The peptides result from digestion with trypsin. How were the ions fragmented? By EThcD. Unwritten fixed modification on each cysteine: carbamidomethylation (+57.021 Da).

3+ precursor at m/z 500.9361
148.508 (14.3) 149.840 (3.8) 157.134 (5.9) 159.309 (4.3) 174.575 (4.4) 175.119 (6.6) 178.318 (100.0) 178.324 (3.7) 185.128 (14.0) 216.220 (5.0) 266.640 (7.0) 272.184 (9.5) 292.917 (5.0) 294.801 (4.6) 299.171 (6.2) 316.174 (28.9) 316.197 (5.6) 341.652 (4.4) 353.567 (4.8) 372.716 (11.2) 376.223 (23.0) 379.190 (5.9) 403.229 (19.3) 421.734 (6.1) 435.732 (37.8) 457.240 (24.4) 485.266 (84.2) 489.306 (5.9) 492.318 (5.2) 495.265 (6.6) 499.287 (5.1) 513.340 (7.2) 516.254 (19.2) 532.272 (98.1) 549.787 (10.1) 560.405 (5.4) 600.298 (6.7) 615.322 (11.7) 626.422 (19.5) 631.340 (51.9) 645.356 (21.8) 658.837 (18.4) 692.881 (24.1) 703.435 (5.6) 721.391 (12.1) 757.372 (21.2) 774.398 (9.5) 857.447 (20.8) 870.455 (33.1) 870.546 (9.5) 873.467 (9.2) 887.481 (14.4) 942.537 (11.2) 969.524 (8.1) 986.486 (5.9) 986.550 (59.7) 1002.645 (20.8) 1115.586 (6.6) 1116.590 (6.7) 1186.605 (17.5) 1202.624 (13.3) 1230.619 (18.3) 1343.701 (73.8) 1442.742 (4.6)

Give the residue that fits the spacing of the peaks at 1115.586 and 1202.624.
Here the gap is 87.038, a match for serine (S) with its residue mass of 87.032.

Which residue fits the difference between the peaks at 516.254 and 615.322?
The peaks are 99.068 apart, matching valine (V) with residue mass 99.068.

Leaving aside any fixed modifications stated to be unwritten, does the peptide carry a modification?
No modification to report.

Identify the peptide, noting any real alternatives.
ALNSIEELVEDIR (99%)

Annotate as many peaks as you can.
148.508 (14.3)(unassigned) 149.840 (3.8)(unassigned) 157.134 (5.9)(a_2) 159.309 (4.3)(unassigned) 174.575 (4.4)(unassigned) 175.119 (6.6)(y_1) 178.318 (100.0)(unassigned) 178.324 (3.7)(unassigned) 185.128 (14.0)(b_2) 216.220 (5.0)(unassigned) 266.640 (7.0)(y_4(2+)) 272.184 (9.5)(z_2) 292.917 (5.0)(unassigned) 294.801 (4.6)(unassigned) 299.171 (6.2)(b_3) 316.174 (28.9)(y_5(2+)) 316.197 (5.6)(c_3) 341.652 (4.4)(unassigned) 353.567 (4.8)(unassigned) 372.716 (11.2)(y_6(2+)) 376.223 (23.0)(unassigned) 379.190 (5.9)(unassigned) 403.229 (19.3)(y_3) 421.734 (6.1)(unassigned) 435.732 (37.8)(unassigned) 457.240 (24.4)(unassigned) 485.266 (84.2)(unassigned) 489.306 (5.9)(unassigned) 492.318 (5.2)(unassigned) 495.265 (6.6)(unassigned) 499.287 (5.1)(b_5) 513.340 (7.2)(unassigned) 516.254 (19.2)(z_4) 532.272 (98.1)(y_4) 549.787 (10.1)(y_9-17(2+)) 560.405 (5.4)(unassigned) 600.298 (6.7)(unassigned) 615.322 (11.7)(z_5) 626.422 (19.5)(unassigned) 631.340 (51.9)(y_5) 645.356 (21.8)(c_6) 658.837 (18.4)(y_11(2+)) 692.881 (24.1)(unassigned) 703.435 (5.6)(unassigned) 721.391 (12.1)(unassigned) 757.372 (21.2)(b_7) 774.398 (9.5)(c_7) 857.447 (20.8)(z_7) 870.455 (33.1)(b_8) 870.546 (9.5)(unassigned) 873.467 (9.2)(y_7) 887.481 (14.4)(c_8) 942.537 (11.2)(unassigned) 969.524 (8.1)(b_9) 986.486 (5.9)(z_8) 986.550 (59.7)(c_9) 1002.645 (20.8)(unassigned) 1115.586 (6.6)(y_9) 1116.590 (6.7)(y_9 13C) 1186.605 (17.5)(z_10) 1202.624 (13.3)(y_10) 1230.619 (18.3)(c_11) 1343.701 (73.8)(c_12) 1442.742 (4.6)(unassigned)

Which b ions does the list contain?
b2, b3, b5, b7, b8 and b9.

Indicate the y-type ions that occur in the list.
y1, y3, y4, y5, y6, y7, y9, y10 and y11.